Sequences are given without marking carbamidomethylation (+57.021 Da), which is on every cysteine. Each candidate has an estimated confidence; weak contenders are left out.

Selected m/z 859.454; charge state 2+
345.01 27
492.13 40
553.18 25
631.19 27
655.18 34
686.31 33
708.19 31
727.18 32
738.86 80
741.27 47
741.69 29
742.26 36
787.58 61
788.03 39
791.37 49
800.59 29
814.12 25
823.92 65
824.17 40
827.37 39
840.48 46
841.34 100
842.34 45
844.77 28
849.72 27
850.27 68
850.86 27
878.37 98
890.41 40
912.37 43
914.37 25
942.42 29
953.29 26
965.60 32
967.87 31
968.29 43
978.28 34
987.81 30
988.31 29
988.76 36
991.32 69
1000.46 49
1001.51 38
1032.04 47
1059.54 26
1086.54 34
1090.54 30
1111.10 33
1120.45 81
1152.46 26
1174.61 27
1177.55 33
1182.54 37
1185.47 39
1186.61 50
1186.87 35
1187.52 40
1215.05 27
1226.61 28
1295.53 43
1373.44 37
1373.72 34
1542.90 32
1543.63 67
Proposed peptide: IEEIIELSDALM[Oxidation]VAR, 99%
Mods: oxidation on M12; Cleavages seen: 7 of 14; Order not shown by the fragments: I1-I5, D9-L11, V13-A14
Fragment assignments:
- 345.01: y3 +VAR
- 492.13: y4 +M[Oxidation]
- 791.37: y7 +DAL
- 878.37: y8 +S
- 991.32: y9 +L
- 1120.45: y10 +E
- 727.18: b6
- 840.48: b7 +L
- 1226.61: b11
- 1373.44: b12 +M[Oxidation]
- 1543.63: b14 +VA
- 850.27: p-H2O²⁺

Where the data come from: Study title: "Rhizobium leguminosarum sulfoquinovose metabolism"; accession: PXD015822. Species sampled: Rhizobium cf. leguminosarum. Conditions of this sample: material: whole cell lysate; treatment: sulfoquinovose. Protease for the digest: trypsin. Measured on LTQ Orbitrap Elite (CID). Fragment tolerance: 0.5 m/z.